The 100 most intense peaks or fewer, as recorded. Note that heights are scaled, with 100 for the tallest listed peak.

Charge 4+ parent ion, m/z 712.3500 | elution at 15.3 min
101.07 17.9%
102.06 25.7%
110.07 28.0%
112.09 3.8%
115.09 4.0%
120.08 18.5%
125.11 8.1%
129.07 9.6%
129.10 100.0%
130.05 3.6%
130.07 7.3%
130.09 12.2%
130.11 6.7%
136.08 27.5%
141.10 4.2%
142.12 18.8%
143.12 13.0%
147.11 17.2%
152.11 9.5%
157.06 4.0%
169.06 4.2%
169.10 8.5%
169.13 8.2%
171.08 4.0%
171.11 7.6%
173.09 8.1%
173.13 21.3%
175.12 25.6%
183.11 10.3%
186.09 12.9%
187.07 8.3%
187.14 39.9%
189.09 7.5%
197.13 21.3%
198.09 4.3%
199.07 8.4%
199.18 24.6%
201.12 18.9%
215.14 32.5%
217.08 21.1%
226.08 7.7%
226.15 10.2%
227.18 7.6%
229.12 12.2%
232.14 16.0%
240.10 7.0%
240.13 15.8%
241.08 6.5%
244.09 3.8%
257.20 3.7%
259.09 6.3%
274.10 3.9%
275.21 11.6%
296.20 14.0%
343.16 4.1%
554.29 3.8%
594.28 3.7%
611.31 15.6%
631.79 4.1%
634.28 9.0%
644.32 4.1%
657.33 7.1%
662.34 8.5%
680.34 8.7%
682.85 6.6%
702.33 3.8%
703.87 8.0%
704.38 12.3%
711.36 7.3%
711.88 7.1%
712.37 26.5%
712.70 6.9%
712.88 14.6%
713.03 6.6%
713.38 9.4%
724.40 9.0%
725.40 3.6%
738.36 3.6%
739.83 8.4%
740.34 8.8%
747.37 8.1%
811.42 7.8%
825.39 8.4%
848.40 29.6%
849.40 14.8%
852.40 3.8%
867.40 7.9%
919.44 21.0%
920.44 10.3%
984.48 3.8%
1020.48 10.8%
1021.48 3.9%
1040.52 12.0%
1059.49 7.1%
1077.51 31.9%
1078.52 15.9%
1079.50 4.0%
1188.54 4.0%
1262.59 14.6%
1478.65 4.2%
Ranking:
1. LTVENSPKQEAGISEGQGTAGEEEEKK selected as M+1 (0.90)
Modified residues: none
Molecular formula: C117H193N33O49
Precursor neutral mass: 2845.371 Da (M+1 peak)
Order taken from the database: L1-T2, V3-S6, K8-I13, S14-E15, G16-Q17, G21-E22
Annotated peaks:
imm Q 101.07
imm E 102.06
y1-H2O 129.10
y1-NH3 130.09
y1 147.11
a2 187.14
b2-H2O 197.13
b2 215.14
y2-H2O 257.20
internal-SEG 274.10
y2 275.21
b3-H2O 296.20
internal-VEN 343.16
internal-PKQEA 554.29
y11-H2O++ 594.28
internal-PKQEAG 611.31
y12++ 631.79
b6 644.32
y5 662.34
y20+++ 702.33
y14++ 739.83
y7 848.40
y7 isotope 849.40
y8 919.44
y8 isotope 920.44
y9 1020.48
y9 isotope 1021.48
y10-H2O 1059.49
y10 1077.51
y10 isotope 1078.52
y11-NH3 1188.54
y12 1262.59
y14 1478.65

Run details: Sample: Homo sapiens. The sample: material: peripheral blood mononuclear cells; treatment: inflammatory stimulation; extract: nuclear proteins; method: Q Exactive LC-MS/MS. Proteins were cut into peptides with trypsin. Ions fragmented via HCD.